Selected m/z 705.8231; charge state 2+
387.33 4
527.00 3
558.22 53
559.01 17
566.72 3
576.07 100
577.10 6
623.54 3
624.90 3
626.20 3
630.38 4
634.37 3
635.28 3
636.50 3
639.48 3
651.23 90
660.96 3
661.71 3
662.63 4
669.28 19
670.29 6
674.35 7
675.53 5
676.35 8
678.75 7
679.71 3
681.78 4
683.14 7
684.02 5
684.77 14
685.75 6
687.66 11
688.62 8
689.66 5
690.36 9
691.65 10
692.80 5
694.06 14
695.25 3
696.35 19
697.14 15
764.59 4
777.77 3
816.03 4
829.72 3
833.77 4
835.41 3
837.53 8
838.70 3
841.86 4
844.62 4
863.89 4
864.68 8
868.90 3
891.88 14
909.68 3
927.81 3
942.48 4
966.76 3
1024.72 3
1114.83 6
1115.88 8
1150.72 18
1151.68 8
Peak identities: y3 +PDR = 387.33; y6 +GMD = 690.36; y7 +F = 837.53; y10 +PSE = 1150.72; y10 2+ = 576.07; b8 = 909.68; b9 +D = 1024.72; y7 isotope = 838.70; y10 isotope = 1151.68
Possible sequences:
* FLPSEFGMDPDR (98%)
PTMs: none; Bonds covered: 5 of 11; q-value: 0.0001; Neutral mass: 1409.632 Da

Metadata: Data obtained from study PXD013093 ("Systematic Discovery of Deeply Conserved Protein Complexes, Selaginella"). Taxonomy: Selaginella moellendorffii. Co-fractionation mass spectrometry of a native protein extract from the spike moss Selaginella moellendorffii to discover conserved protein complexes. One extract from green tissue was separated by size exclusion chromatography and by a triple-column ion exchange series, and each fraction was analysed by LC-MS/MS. Sample details: run type: fraction series; material: green tissue; extract: native protein extract, size exclusion chromatography; fraction: SEC fraction 26. Enzymatic digestion was performed using trypsin. Measurements were performed with Orbitrap Fusion Lumos as the instrument. Fragment m/z values are accurate only to about 0.5.